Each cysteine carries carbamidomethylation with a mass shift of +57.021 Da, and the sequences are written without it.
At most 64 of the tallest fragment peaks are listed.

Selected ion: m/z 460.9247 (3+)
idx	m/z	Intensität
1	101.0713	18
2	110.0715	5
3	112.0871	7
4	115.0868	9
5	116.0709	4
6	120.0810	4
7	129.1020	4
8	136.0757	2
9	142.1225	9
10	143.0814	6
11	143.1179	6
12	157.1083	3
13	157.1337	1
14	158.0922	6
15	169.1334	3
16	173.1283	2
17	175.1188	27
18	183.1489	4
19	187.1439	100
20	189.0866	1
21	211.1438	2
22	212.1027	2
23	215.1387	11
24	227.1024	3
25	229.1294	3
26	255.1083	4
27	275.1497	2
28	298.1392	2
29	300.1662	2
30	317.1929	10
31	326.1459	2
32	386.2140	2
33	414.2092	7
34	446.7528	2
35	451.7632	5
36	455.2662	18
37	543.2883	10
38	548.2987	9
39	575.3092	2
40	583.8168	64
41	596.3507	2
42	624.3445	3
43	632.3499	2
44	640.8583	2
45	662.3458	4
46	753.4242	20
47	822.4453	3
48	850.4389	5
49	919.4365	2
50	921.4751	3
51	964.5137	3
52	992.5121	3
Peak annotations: {"a2": 187.1439, "y11 2+": 583.8168, "y1": 175.1188, "y7": 753.4242, "y8 2+": 455.2662, "b2": 215.1387, "y3": 317.1929, "y5": 543.2883, "int AA-CO": 115.0868, "y10 2+": 548.2987, "R-NH3 immonium": 112.0871, "int AADR": 414.2092, "y1-NH3": 158.0922, "int AA": 143.0814, "int PL-CO": 183.1489, "int PE": 227.1024, "y1-H2O": 157.1083, "y2-NH3": 229.1294, "y3-NH3": 300.1662, "int PEA": 298.1392, "y8-NH3 2+": 446.7528, "y11-NH3 2+": 575.3092, "int PL": 211.1438}
Candidate sequences:
- TIAADRPLPEAAR, firm, 99%
Modified residues: none | Molecular formula: C59H101N19O19 | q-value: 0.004 | Source protein: CBS (SEM0025, Q8GJL5) | Protein positions: 106-118 | Measured neutral mass: 1379.752 Da | Order not fixed by the main ion series: T1-I2, A4-D5, P7-L8, P9-E10

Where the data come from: Material from Synechococcus elongatus PCC 7942 = FACHB-805 was analysed. Cleaved with trypsin. Tandem mass spectra were obtained on Q Exactive.